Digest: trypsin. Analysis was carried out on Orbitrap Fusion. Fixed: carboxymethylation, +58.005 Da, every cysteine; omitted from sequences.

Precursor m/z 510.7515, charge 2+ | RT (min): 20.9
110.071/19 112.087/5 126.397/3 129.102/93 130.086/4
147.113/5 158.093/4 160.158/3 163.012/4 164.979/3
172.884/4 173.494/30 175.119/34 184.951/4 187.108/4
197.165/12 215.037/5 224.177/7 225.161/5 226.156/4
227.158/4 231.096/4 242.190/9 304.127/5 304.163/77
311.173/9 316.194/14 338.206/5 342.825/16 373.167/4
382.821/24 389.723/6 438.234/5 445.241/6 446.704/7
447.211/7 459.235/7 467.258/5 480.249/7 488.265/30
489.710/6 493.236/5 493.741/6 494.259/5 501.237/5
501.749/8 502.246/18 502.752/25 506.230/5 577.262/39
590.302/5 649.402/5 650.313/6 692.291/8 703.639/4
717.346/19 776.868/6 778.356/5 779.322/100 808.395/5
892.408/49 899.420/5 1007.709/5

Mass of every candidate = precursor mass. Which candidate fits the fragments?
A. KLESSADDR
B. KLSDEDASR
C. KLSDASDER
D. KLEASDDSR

C

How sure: 0.99
Ion assignments: 175.119 = y1; 304.163 = y2; 506.230 = y4; 577.262 = y5; 692.291 = y6; 779.322 = y7; 892.408 = y8; 446.704 = y8 2+; 242.190 = b2; 717.346 = b7; 158.093 = y1-NH3; 224.177 = b2-H2O; 225.161 = b2-NH3; 501.749 = precursor-H2O 2+; 502.246 = precursor-NH3 2+; 112.087 = imm(R-NH3)